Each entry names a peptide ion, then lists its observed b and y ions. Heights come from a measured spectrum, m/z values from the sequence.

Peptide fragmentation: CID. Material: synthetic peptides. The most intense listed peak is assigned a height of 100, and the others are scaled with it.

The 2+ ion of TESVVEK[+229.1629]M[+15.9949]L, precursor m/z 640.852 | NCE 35
(765.438, 100) (y4)
(575.305, 92) (b8++)
(864.506, 83) (y5)
(525.807, 79) (y7++)
(1002.567, 55) (b7)
(516.266, 36) (b5)
(432.757, 23) (y5++)
(590.328, 23) (y8++)
(279.137, 21) (y2)
(1050.607, 21) (y7)
(501.787, 17) (b7++)
(482.291, 15) (y6++)
(231.098, 13) (b2)
(417.198, 13) (b4)
(963.575, 11) (y6)
(318.130, 9) (b3)
(383.223, 2) (y4++)
(636.395, 2) (y3)

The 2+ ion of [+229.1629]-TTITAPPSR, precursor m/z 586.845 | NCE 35
(717.434, 100) (b5)
(456.257, 49) (y4)
(628.341, 47) (y6)
(842.473, 43) (y8)
(646.397, 40) (b4)
(527.294, 28) (y5)
(545.350, 24) (b3)
(331.218, 19) (b1)
(432.266, 19) (b2)
(741.425, 18) (y7)
(998.572, 16) (b8)
(175.119, 8) (y1)
(421.740, 5) (y8++)
(814.487, 5) (b6)
(359.204, 4) (y3)
(314.674, 3) (y6++)

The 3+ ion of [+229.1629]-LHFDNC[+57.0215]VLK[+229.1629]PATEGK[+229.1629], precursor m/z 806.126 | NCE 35
(831.477, 100) (y6)
(793.450, 90) (b9++)
(837.984, 47) (y11++)
(742.409, 37) (b4)
(969.032, 24) (y13++)
(1037.561, 22) (y14++)
(895.498, 16) (y12++)
(433.297, 15) (y2)
(992.540, 12) (b13++)
(594.871, 11) (y7++)
(663.387, 10) (y4)
(343.254, 9) (b1)
(480.313, 9) (b2)
(1228.635, 9) (b8)
(651.413, 8) (y8++)
(877.495, 8) (b11++)
(780.963, 7) (y10++)
(627.382, 6) (b3)
(734.425, 6) (y5)
(1115.551, 6) (b7)
(562.340, 5) (y3)
(700.948, 5) (y9++)
(1188.735, 5) (y7)
(376.276, 4) (y1)
(508.745, 3) (b6++)
(1016.482, 3) (b6)
(1301.819, 3) (y8)
(614.821, 2) (b8++)
(841.976, 2) (b10++)
(856.451, 2) (b5)
(928.019, 2) (b12++)
(1021.051, 2) (b14++)
(1585.892, 2) (b9)
(371.708, 1) (b4++)
(428.729, 1) (b5++)
(558.279, 1) (b7++)

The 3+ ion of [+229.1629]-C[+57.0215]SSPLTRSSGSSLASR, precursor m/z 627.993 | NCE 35
(810.914, 100) (b14++)
(854.430, 84) (b15++)
(718.854, 65) (b12++)
(775.396, 61) (b13++)
(851.422, 61) (y9)
(564.265, 48) (b3)
(774.402, 40) (b5)
(746.889, 36) (y15++)
(764.390, 35) (y8)
(516.279, 33) (b7++)
(677.358, 30) (y7)
(390.201, 15) (b1)
(611.331, 15) (y12++)
(703.373, 15) (y14++)
(603.311, 14) (b9++)
(659.857, 14) (y13++)
(533.304, 12) (y5)
(875.449, 12) (b6)
(554.789, 11) (y11++)
(559.795, 11) (b8++)
(620.336, 11) (y6)
(477.233, 9) (b2)
(675.338, 9) (b11++)
(446.272, 6) (y4)
(333.188, 4) (y3)
(504.265, 4) (y10++)
(661.318, 4) (b4)
(262.151, 3) (y2)
(631.822, 3) (b10++)
(1436.700, 2) (b12)
(426.215, 1) (y9++)
(1205.615, 1) (b9)

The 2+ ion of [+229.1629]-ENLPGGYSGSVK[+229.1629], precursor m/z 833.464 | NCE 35
(1080.589, 100) (y9)
(586.340, 44) (b3)
(473.256, 38) (b2)
(376.276, 14) (y1)
(706.430, 12) (y5)
(359.213, 10) (b1)
(1307.716, 9) (y11)
(619.398, 7) (y4)
(960.499, 7) (b7)
(983.536, 7) (y8)
(1193.673, 7) (y10)
(1290.653, 7) (b11)
(926.514, 6) (y7)
(475.344, 5) (y2)
(797.435, 5) (b6)
(869.493, 4) (y6)
(1191.584, 4) (b10)
(540.798, 3) (y9++)
(740.414, 3) (b5)
(1047.531, 3) (b8)
(562.376, 2) (y3)
(683.393, 2) (b4)
(1104.552, 2) (b9)

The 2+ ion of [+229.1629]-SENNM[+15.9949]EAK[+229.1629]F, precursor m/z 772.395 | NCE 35
(689.855, 100) (b8++)
(594.381, 61) (y3)
(446.245, 33) (b2)
(523.344, 28) (y2)
(723.424, 28) (y4)
(950.409, 28) (b6)
(1098.545, 22) (y7)
(560.288, 17) (b3)
(674.331, 17) (b4)
(317.202, 11) (b1)
(1021.446, 11) (b7)
(870.459, 6) (y5)
(984.502, 6) (y6)
(1227.588, 6) (y8)

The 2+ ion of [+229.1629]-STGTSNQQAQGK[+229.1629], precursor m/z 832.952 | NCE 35
(632.393, 100) (y4)
(777.394, 79) (b6)
(760.451, 77) (y5)
(433.297, 74) (y2)
(1033.511, 72) (b8)
(561.356, 51) (y3)
(1089.585, 51) (y8)
(1247.654, 44) (y10)
(663.351, 41) (b5)
(1232.607, 38) (b10)
(888.510, 36) (y6)
(1002.553, 36) (y7)
(1104.548, 36) (b9)
(576.319, 33) (b4)
(1190.633, 23) (y9)
(376.276, 21) (y1)
(905.453, 21) (b7)
(1289.628, 21) (b11)
(1348.702, 18) (y11)
(444.759, 10) (y6++)
(595.820, 10) (y9++)
(418.250, 5) (b2)
(475.271, 5) (b3)

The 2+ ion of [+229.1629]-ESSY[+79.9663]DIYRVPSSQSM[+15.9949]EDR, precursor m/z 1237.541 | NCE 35
(891.333, 100) (b5)
(1052.431, 76) (y9)
(1167.481, 75) (b7)
(1422.650, 73) (b9)
(1151.500, 41) (y10)
(1583.748, 40) (y13)
(1150.485, 35) (b17++)
(1323.582, 27) (b8)
(1058.438, 23) (y17++)
(1519.703, 19) (b10)
(1004.418, 17) (b6)
(1092.972, 12) (b16++)
(359.213, 8) (b1)
(868.346, 7) (y7)
(1307.601, 7) (y11)
(653.256, 5) (y5)
(781.315, 5) (y6)
(971.406, 5) (y15++)
(1470.664, 5) (y12)
(1821.826, 5) (b13)
(446.245, 4) (b2)
(760.355, 4) (b10++)
(776.307, 4) (b4)
(533.277, 3) (b3)
(792.378, 3) (y13++)
(849.891, 3) (y14++)
(955.379, 3) (y8)
(1941.805, 3) (y15)
(419.188, 2) (y3)
(566.224, 2) (y4)
(847.387, 2) (b12++)
(1028.450, 2) (b15++)
(1606.735, 2) (b11)
(1698.775, 2) (y14)
(654.304, 1) (y11++)
(911.417, 1) (b13++)
(1014.922, 1) (y16++)
(1908.858, 1) (b14)